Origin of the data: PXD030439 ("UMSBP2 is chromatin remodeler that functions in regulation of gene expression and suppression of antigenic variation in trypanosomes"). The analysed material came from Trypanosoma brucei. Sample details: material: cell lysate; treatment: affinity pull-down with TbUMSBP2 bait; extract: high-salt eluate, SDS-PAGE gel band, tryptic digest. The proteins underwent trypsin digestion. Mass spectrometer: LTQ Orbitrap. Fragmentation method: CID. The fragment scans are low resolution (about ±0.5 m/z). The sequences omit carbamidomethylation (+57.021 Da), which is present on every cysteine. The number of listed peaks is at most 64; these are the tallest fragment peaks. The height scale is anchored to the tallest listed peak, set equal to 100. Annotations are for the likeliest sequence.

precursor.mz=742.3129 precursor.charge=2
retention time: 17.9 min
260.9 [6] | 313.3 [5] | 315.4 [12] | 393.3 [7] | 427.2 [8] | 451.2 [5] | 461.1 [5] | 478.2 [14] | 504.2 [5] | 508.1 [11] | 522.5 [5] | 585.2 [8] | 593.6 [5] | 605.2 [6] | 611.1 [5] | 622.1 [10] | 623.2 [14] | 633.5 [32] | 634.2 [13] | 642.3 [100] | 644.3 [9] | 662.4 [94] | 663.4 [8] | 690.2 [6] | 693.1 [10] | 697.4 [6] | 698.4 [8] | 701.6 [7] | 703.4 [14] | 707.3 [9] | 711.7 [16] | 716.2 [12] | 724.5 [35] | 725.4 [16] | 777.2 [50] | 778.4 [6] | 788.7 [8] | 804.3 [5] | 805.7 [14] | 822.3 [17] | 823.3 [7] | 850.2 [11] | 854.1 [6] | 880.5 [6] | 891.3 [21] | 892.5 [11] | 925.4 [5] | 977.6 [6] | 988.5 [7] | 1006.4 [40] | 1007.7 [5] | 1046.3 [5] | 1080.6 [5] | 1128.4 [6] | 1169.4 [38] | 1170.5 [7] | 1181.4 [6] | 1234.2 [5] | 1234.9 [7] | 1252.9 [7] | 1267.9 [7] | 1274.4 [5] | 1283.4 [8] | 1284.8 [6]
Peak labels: 642.3 is y11(2+), 662.4 is y6, 777.2 is y7, 1006.4 is y9, 1169.4 is y10, 633.5 is y11-H2O(2+), 891.3 is y8, 822.3 is b7, 478.2 is b4, 315.4 is b3, 892.5 is y8 13C, 707.3 is b6, 644.3 is y6-H2O, 585.2 is y10(2+), 1283.4 is y11, 663.4 is y6 13C, 988.5 is y9-H2O, 1170.5 is y10 13C, 823.3 is b7 13C, 1181.4 is b10, 690.2 is b6-NH3, 804.3 is b7-H2O, 461.1 is b4-NH3
Likeliest peptide: TVNYDNDPDM[Oxidation]AGR
Probability: 99%
Mods: oxidation on M10; Chemical formula: C59H90N18O25S; Theoretical neutral mass: 1482.6045 Da; Explained intensity: 59%; Order not shown by the fragments: T1-V2, P8-M10, A11-R13